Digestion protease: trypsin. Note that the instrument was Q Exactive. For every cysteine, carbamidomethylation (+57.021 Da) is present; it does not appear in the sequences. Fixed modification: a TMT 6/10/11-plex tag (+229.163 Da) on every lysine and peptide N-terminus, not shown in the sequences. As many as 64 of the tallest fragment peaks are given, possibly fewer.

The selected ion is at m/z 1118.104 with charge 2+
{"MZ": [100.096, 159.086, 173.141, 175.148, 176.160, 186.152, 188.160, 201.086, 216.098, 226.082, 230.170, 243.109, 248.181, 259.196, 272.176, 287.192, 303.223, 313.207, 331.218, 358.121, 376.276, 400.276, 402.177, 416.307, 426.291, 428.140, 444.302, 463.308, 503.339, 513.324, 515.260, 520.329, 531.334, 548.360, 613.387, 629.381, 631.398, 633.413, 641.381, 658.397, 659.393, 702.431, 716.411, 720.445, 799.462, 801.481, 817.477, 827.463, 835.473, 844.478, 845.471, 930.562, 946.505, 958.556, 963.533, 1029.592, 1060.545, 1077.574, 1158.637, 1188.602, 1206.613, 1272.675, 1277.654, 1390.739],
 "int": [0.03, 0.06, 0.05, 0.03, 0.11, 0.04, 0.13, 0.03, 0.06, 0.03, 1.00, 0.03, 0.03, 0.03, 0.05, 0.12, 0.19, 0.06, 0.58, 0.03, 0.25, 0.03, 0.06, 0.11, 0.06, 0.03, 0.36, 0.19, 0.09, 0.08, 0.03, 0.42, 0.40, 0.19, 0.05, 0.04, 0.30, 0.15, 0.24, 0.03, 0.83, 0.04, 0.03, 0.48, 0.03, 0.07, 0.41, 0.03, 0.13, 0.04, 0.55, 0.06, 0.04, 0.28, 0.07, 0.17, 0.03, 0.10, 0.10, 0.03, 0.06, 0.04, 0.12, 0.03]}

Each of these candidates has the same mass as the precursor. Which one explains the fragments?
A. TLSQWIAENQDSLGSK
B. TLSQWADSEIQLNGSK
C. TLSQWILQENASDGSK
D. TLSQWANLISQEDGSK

Option A. Compare the matched b and y ions: 20 for A, 9 for B, 11 for C and 9 for D.

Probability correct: 99%
Fragment matches: [(201.086, "internal AE"), (216.098, "internal SQ"), (230.170, "cleaved tag"), (243.109, "internal NQ"), (303.223, "a1+"), (331.218, "b1+"), (376.276, "y1+"), (402.177, "internal SQW"), (416.307, "a2+"), (426.291, "b2-H2O+"), (444.302, "b2+"), (463.308, "y2+"), (503.339, "a3+"), (513.324, "b3-H2O+"), (515.260, "internal LSQW"), (520.329, "y3+"), (531.334, "b3+"), (631.398, "a4+"), (633.413, "y4+"), (641.381, "b4-H2O+"), (659.393, "b4+"), (702.431, "y5-H2O+"), (720.445, "y5+"), (817.477, "a5+"), (827.463, "b5-H2O+"), (835.473, "y6+"), (845.471, "b5+"), (930.562, "a6+"), (946.505, "y7-NH3+"), (958.556, "b6+"), (963.533, "y7+"), (1029.592, "b7+"), (1060.545, "y8-NH3+"), (1077.574, "y8+"), (1158.637, "b8+"), (1188.602, "y9-H2O+"), (1206.613, "y9+"), (1272.675, "b9+"), (1277.654, "y10+"), (1390.739, "y11+")]